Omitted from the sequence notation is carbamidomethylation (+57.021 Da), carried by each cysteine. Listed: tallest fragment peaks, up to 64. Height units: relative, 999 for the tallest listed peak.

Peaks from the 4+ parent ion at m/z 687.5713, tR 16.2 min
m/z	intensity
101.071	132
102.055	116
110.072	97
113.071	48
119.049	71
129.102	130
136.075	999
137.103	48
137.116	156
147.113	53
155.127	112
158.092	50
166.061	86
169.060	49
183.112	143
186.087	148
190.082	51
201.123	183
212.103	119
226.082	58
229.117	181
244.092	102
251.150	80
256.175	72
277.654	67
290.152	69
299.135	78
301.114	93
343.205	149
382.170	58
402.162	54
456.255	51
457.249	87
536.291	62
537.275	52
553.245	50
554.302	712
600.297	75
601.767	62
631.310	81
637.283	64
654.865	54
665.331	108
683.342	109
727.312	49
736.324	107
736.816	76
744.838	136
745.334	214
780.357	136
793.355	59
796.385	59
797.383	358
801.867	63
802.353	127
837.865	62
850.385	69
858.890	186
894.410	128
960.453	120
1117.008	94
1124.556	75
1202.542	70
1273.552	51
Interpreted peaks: 136.075 immonium Y; 554.302 y5; 797.383 y7; 745.334 b13++; 858.890 b15++; 201.123 a2; 229.117 b2; 137.116 y1-H2O; 343.205 y3; 186.087 internal-GQ; 780.357 y7-NH3; 101.071 immonium Q; 894.410 b16++; 802.353 b21+++; 960.453 y8; 212.103 internal-PN; 102.055 immonium E; 155.127 y1; 683.342 y6; 665.331 y6-H2O; 736.324 b13-H2O++; 244.092 internal-QD; 110.072 immonium H; 1117.008 y19++; 301.114 internal-DGQ; 457.249 y4; 299.135 internal-PNS; 736.816 b13-NH3++; 256.175 y2; 850.385 b15-NH3++; 277.654 y5++; 801.867 b14++; 536.291 y5-H2O; 793.355 b14-NH3++; 402.162 internal-DGQT; 537.275 y5-NH3; 158.092 internal-GQ-CO
Peptide call: LDGQTPHDER[Label:13C(6)15N(4)]QDSINAYNEPNSTK[Label:13C(6)15N(2)]
Confidence: 99%
Calculated mass: 2746.2549 Da | Bond coverage: 13 of 23 | Protein match: SWI/SNF-related matrix-associated actin-dependent regulator of chromatin subfamily A member 5 (SMARCA5, O60264) | Position in protein: 529-552 | Protein's organism: Homo sapiens

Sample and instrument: In terms of species, the sample is from Homo sapiens. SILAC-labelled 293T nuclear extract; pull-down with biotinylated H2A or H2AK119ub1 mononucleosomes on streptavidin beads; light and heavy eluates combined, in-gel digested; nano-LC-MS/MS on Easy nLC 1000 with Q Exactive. Sample details: strain: HEK293T; material: nuclear extract pull-down; extract: mononucleosome pull-down, in-gel digest; bait: H2AK119ub1 mononucleosome and unmodified H2A mononucleosome mixed. Cleaved with trypsin. Which instrument and fragmentation? Q Exactive and HCD.